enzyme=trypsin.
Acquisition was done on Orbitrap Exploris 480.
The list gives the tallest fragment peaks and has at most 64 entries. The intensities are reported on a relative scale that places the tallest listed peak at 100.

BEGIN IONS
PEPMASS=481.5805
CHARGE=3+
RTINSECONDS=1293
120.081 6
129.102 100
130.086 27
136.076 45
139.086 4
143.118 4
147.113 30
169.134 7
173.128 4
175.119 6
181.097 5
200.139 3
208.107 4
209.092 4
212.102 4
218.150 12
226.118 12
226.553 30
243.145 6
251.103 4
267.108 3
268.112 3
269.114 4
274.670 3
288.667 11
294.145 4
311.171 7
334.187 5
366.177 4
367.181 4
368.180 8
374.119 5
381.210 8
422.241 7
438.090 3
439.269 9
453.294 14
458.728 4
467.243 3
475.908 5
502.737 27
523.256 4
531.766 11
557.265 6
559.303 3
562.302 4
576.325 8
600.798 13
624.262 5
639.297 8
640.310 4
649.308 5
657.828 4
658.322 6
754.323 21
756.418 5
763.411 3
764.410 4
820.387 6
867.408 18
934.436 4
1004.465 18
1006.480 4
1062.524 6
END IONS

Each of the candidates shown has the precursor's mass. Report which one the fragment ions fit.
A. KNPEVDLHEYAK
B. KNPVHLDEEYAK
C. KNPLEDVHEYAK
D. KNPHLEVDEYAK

KNPVHLDEEYAK, option B. Number of matched b and y ions: 9 for A, 17 for B, 9 for C and 9 for D.

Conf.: 99%
Peak identities:
129.10,y1-H2O
130.09,y1-NH3
136.08,Imm-Y
147.11,y1
200.14,y2-H2O
212.10,int(NP)
218.15,y2
226.12,b2-NH3
243.15,b2
288.67,b5^2+
311.17,int(NPV)
334.19,int(PVH)
366.18,int(HLD)
374.12,int(DEE)
381.21,y3
422.24,b4-NH3
439.27,b4
458.73,b8-NH3^2+
467.24,b8^2+
475.91,precursor-NH3^3+
502.74,y8^2+
523.26,b9-NH3^2+
531.77,b9^2+
559.30,b5-NH3
562.30,int(PVHLD)
576.33,b5
600.80,y10^2+
639.30,y5
640.31,b11-NH3^2+
649.31,y11-NH3^2+
657.83,y11^2+
754.32,y6
867.41,y7
1004.47,y8
1062.52,b9